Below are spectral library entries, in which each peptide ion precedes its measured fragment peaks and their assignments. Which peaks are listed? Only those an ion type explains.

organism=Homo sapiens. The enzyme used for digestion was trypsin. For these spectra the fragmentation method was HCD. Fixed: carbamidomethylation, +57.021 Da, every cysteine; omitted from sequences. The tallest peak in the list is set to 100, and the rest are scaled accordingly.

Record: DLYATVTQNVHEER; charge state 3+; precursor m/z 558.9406
101.071 3 imm. Q
110.072 16 imm. H
112.087 3 imm. R-NH3
136.076 86 imm. Y
173.092 4 internal AT
175.119 14 y1
201.123 100 a2
207.113 13 internal YA-CO
229.118 28 b2
235.108 10 internal YA
304.161 11 y2
392.182 13 b3
433.203 11 y3
570.264 22 y4
606.802 4 y10 2+
669.331 4 y5
783.375 16 y6
911.434 11 y7
1012.480 36 y8
Confidence in the match: 0.99

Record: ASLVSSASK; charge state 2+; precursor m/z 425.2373
129.102 14 y1-H2O
130.086 5 y1-NH3
131.082 35 a2
141.066 6 b2-H2O
147.113 10 y1
159.076 30 b2
173.129 23 internal SL-CO
185.165 24 internal LV-CO
201.123 11 internal SL
213.160 9 internal LV
234.145 20 y2
254.150 39 b3-H2O
272.161 7 b3
305.182 9 y3
392.214 13 y4
461.235 6 y5-H2O
479.246 95 y5
560.305 5 y6-H2O
578.315 100 y6
691.399 43 y7
778.431 15 y8
Confidence in the match: 0.99